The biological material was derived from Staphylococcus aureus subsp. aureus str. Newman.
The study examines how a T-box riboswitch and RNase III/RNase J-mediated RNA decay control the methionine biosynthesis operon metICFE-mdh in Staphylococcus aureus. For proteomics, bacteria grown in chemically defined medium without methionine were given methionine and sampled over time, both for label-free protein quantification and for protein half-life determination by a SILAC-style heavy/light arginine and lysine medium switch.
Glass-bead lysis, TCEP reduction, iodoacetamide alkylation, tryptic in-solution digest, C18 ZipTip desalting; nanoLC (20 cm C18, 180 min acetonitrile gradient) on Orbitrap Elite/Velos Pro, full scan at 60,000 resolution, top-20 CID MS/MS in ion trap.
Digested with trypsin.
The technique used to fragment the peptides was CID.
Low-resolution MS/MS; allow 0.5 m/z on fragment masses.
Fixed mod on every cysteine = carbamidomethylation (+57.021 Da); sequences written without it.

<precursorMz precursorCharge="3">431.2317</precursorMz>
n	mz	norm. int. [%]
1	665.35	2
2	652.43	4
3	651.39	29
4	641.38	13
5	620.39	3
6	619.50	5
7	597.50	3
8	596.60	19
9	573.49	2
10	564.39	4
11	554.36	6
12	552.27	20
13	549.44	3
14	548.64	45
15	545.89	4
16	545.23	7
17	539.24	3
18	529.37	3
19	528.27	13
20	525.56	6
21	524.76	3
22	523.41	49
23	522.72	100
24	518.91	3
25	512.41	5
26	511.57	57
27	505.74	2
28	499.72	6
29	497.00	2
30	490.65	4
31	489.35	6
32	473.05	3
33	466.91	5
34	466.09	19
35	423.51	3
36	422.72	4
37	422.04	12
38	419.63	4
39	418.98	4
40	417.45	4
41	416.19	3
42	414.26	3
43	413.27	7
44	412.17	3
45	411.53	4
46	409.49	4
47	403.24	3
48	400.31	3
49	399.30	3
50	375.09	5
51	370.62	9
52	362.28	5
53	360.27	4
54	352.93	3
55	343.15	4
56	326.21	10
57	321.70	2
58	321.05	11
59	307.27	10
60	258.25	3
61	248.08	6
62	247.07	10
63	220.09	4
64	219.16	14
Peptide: RWQGLVEEFK (99%)
Modifications: none; Theoretical neutral mass: 1290.6721 Da; Matched intensity: 19%; Backbone bonds with an ion: 4 of 9; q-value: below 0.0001; Protein: Threonine synthase (thrC, A0A0H3KG89); Taxon: Staphylococcus aureus
Ion assignments:
552.27: y4+
651.39: y5+
343.15: b2+
528.27: b4+
641.38: b5+
321.05: b5++
370.62: b6++
326.21: y5++ or b2-NH3+
529.37: b4+ iso1
652.43: y5+ iso1